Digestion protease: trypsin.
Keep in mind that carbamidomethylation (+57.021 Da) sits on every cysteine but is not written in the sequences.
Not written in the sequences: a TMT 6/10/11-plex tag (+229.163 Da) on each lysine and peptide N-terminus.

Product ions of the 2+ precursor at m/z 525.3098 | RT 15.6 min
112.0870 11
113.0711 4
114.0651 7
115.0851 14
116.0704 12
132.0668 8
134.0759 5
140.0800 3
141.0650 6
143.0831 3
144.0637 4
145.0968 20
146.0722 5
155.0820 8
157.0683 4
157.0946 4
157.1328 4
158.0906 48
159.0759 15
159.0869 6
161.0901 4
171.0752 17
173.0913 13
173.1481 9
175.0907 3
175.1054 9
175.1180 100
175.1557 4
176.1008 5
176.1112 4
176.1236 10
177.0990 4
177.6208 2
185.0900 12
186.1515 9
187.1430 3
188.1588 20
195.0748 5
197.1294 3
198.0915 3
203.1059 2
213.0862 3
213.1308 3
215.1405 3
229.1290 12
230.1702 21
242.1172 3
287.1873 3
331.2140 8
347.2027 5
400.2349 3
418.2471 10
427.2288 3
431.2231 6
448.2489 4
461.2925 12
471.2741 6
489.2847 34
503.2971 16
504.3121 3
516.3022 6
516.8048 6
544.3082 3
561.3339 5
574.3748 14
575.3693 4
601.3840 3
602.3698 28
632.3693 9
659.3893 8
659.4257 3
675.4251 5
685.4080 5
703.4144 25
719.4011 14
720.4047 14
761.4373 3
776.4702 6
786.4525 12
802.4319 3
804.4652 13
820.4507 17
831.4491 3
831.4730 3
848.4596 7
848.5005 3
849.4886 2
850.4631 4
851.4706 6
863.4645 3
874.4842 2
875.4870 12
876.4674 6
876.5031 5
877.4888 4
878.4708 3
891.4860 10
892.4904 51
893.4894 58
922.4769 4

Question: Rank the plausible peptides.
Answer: TSAITTAR
How sure: very strong

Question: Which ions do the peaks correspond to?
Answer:
imm R-NH3	112.0870
y1-NH3	158.0906
y1	175.1180
y2-NH3	229.1290
cleaved tag	230.1702
b1	331.2140
y3	347.2027
b2-H2O	400.2349
b2	418.2471
y4-NH3	431.2231
y4	448.2489
a3	461.2925
b3-H2O	471.2741
b3	489.2847
precursor-H2O++	516.3022
precursor-H2O++ iso1	516.8048
y5-NH3	544.3082
y5	561.3339
a4	574.3748
b4	602.3698
y6	632.3693
a5	675.4251
b5-H2O	685.4080
b5	703.4144
y7	719.4011
a6	776.4702
b6-H2O	786.4525
b6	804.4652

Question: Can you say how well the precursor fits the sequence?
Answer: Since the calculated m/z is 525.3113, the error works out to -2.8 ppm.

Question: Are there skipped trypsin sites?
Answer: No missed cleavages.